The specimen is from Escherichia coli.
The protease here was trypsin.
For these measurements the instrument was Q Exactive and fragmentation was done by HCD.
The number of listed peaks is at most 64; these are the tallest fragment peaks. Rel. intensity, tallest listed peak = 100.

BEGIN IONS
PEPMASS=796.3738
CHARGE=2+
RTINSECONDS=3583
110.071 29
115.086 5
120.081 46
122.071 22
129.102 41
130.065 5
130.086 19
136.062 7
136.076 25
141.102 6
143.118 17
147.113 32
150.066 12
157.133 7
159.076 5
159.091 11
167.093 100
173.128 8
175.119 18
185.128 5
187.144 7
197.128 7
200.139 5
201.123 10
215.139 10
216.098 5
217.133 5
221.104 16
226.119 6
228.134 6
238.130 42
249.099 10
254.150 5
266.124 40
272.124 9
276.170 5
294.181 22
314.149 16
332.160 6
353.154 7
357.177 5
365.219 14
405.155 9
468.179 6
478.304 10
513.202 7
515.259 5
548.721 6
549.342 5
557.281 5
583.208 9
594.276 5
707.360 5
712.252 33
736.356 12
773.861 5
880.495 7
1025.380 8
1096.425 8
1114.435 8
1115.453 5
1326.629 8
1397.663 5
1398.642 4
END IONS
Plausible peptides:
#1 H[Carbamidomethyl]ASDDEPFSALAFK - 65%
#2 [Carbamidomethyl]-HASDDEPFSALAFK - 20%
The site of the modification is ambiguous.
Neutral mass: 1590.733 Da
Annotation (top candidate):
a1+: 167.093
imm. F: 120.081
a2+: 238.130
y1-H2O+: 129.102
b2+: 266.124
b6+: 712.252
y1+: 147.113
imm. H: 110.071
y2+: 294.181
y1-NH3+: 130.086
internal-PFS-H2O: 314.149
y3+: 365.219
y4+: 478.304
b7++: 405.155
b5+: 583.208
b10+: 1114.435
y12+: 1326.629
b10-H2O+: 1096.425
b9-H2O+: 1025.380
b3+: 353.154
y8+: 880.495
b9-H2O++: 513.202
internal-AL-CO: 157.133
b4+: 468.179
b10-H2O++: 548.721
internal-PFS: 332.160
y2-H2O+: 276.170
y5+: 549.342
y13+: 1397.663
internal-AL: 185.128
internal-AS: 159.076